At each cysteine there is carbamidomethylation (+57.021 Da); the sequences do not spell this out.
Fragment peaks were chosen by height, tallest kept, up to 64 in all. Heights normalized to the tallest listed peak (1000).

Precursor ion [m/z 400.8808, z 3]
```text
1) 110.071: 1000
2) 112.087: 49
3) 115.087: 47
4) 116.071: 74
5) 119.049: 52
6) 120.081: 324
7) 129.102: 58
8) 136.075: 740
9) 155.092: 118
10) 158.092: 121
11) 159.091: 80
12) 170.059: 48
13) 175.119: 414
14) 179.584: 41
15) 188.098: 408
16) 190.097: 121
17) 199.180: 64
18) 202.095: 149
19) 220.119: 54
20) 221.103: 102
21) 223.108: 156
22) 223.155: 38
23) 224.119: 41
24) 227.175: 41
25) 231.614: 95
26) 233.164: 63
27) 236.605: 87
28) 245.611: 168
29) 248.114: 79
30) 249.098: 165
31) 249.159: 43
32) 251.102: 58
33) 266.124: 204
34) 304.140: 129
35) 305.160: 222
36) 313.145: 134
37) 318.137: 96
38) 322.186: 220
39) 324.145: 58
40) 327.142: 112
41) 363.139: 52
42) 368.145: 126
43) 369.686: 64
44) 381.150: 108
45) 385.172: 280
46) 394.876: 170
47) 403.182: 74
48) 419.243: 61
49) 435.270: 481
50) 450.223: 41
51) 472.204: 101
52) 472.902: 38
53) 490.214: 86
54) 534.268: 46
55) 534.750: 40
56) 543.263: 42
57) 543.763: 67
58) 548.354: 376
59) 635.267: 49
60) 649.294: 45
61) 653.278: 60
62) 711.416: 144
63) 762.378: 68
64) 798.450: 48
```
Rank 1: HQHSYIIFR
Match probability: 0.99
Modified residues: none
Formula: C56H81N17O13
Matched intensity: 71%
Backbone bonds with an ion: 7 of 8
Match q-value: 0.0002
Taxon: Brugia malayi
Precursor neutral mass: 1199.621 Da
Identified fragments:
110.071 imm(H)
112.087 imm(R-NH3)
120.081 imm(F)
136.075 imm(Y)
158.092 y1-NH3
175.119 y1
199.180 internal II-CO
202.095 b3²⁺
223.108 internal SY-CO
227.175 internal II
236.605 b4-H2O²⁺
245.611 b4²⁺
248.114 b2-H2O
249.098 b2-NH3
251.102 internal SY
266.124 b2
305.160 y2-NH3
318.137 b5-H2O²⁺
322.186 y2
327.142 b5²⁺
385.172 b3-H2O
394.876 precursor-H2O³⁺
403.182 b3
435.270 y3
472.204 b4-H2O
490.214 b4
548.354 y4
635.267 b5-H2O
653.278 b5
711.416 y5
798.450 y6

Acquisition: The sample was sourced from Brugia malayi. The sample: material: whole worms; time: adult male; treatment: PNGase F deglycosylation in 18O water; extract: total tryptic peptides (no enrichment). Proteins were proteolysed with trypsin. The mass spectrometer was Q Exactive.